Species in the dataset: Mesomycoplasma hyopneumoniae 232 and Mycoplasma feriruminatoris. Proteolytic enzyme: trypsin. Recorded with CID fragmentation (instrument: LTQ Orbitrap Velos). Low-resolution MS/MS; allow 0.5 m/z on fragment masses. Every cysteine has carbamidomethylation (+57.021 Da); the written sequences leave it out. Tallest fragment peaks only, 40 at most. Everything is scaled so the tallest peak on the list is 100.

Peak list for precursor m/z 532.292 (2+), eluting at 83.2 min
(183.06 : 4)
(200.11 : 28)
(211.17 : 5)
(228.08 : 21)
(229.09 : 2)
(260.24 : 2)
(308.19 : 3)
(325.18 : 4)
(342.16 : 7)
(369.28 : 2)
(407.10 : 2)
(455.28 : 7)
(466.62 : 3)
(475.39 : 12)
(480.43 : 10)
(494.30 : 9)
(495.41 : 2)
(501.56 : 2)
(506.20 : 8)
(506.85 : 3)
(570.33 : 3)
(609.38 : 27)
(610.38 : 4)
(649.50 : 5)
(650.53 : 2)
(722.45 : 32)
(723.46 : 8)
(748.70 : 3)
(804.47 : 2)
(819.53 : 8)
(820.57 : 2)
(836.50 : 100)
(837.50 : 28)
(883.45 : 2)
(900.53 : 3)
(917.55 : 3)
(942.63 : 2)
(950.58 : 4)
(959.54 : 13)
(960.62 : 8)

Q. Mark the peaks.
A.
260.24: y2
494.30: y4
609.38: y5
722.45: y6
836.50: y7
475.39: y8++
228.08: b2
342.16: b3
455.28: b4
570.33: b5
804.47: b7
917.55: b8
819.53: y7-NH3
211.17: b2-NH3
325.18: b3-NH3
900.53: b8-NH3
200.11: a2
495.41: y4 13C
610.38: y5 13C
723.46: y6 13C
820.57: y7-NH3 13C
837.50: y7 13C

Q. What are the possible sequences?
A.
1. NLNLDSFIK - 0.99

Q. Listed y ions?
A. y2, y4, y5, y6, y7 and y8.

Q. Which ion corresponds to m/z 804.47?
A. m/z: 804.47 | Ion: b7 | Description: the first 7 residues (NLNLDSF), charge 1+